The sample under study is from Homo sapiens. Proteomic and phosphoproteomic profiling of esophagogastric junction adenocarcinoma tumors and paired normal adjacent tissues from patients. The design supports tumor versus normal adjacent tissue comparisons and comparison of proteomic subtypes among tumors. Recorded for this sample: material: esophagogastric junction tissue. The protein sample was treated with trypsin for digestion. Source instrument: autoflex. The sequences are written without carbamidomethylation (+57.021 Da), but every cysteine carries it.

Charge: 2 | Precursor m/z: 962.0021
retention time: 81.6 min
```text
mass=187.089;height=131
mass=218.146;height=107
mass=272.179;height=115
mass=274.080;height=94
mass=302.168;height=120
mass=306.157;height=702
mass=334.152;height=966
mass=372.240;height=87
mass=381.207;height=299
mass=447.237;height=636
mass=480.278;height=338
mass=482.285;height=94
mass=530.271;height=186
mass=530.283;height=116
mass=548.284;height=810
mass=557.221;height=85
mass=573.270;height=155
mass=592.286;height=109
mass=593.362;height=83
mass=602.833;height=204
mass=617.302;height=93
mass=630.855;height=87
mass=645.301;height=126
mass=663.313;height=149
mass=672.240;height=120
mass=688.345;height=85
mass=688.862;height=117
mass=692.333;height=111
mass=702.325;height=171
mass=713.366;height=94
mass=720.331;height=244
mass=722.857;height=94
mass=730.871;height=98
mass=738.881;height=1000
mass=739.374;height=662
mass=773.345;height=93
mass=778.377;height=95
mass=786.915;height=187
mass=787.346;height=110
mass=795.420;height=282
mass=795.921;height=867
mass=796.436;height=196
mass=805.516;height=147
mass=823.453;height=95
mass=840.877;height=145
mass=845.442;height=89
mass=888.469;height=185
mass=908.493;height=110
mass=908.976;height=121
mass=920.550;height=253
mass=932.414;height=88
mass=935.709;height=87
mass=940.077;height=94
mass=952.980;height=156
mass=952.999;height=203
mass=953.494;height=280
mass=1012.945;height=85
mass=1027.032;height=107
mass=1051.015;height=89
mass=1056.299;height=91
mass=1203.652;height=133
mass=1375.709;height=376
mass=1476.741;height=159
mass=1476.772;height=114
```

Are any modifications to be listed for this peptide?
Yes. To be listed: deamidation on N5.

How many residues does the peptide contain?
A total of 17 residues.

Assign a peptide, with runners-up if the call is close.
FWITN[Deamidated]GPDADVLIVYAK
Probability correct: 0.99

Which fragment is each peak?
218.146: y2 | 306.157: a2 | 334.152: b2 | 381.207: y3 | 447.237: b3 | 480.278: y4 | 530.271: b4-18 | 548.284: b4 | 593.362: y5 | 630.855: y12^2 | 645.301: b5-18 | 663.313: b5 | 688.345: y13^2 | 692.333: a6 | 702.325: b6-18 | 720.331: b6 | 738.881: y14^2 | 786.915: y15-17^2 | 795.420: y15^2 | 805.516: y7 | 888.469: y16^2 | 920.550: y8 | 932.414: b8 | 952.999: prec-18^2 | 953.494: prec-17^2 | 1203.652: y11 | 1375.709: y13 | 1476.772: y14

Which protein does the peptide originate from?
Isovaleryl-CoA dehydrogenase, mitochondrial (IVD, P26440), residues 197 to 213.

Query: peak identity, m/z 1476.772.
Peak at m/z 1476.772, assigned y14: the last 14 residues (TNGPDADVLIVYAK), charge 1+.

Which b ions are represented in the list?
b2, b3, b4, b5, b6 and b8.

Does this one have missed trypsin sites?
No.